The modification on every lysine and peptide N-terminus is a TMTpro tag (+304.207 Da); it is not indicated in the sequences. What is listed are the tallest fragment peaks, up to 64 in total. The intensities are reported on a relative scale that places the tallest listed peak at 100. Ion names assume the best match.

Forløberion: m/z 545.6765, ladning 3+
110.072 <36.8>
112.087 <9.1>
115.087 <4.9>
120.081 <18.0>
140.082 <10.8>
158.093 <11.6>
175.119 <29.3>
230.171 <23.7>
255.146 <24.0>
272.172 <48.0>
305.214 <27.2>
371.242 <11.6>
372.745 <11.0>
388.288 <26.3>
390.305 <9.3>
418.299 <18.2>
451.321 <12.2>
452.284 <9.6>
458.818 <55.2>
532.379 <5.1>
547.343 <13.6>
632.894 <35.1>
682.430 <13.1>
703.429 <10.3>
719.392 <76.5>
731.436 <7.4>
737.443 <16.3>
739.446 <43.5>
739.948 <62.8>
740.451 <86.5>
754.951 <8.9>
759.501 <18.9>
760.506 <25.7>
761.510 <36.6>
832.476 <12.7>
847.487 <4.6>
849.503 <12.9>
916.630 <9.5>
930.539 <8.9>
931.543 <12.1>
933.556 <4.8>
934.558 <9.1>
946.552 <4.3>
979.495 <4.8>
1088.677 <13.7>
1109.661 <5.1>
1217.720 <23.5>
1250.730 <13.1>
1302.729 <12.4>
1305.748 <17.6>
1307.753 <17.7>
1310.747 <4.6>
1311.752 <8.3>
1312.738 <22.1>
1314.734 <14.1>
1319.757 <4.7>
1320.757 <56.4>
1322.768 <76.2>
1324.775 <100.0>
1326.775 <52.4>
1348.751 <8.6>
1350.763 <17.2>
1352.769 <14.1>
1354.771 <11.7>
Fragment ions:
  175.119 y(1)
  272.172 y(2)
  371.242 y(3)
  916.630 y(5)
  458.818 y(5)++
  1088.677 y(7)
  1217.720 y(8)
  418.299 b(1)
  547.343 b(2)
  719.392 b(4)
  832.476 b(5)
  632.894 b(6)++
  682.430 b(7)++
  158.093 y(1)-NH3
  255.146 y(2)-NH3
  390.305 a(1)
  112.087 Imm-R-NH3
  305.214 cleaved tag
Possible identities:
1. LEGDIKVPR (firm, 99%)
Theoretical neutral mass: 1634.0012 Da | Explained intensity: 31% | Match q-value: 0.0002 | Protein match: AHNAK nucleoprotein (Ahnak, E9Q616) | Position in protein: 3046-3054 | Precursor neutral mass: 1634.008 Da

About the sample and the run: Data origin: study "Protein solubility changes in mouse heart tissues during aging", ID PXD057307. The biological source of the sample is Mus musculus. Recorded for this sample: material: heart tissue; fraction: 40. Protease used: trypsin. The instrument was Q Exactive HF, and the fragmentation method was HCD.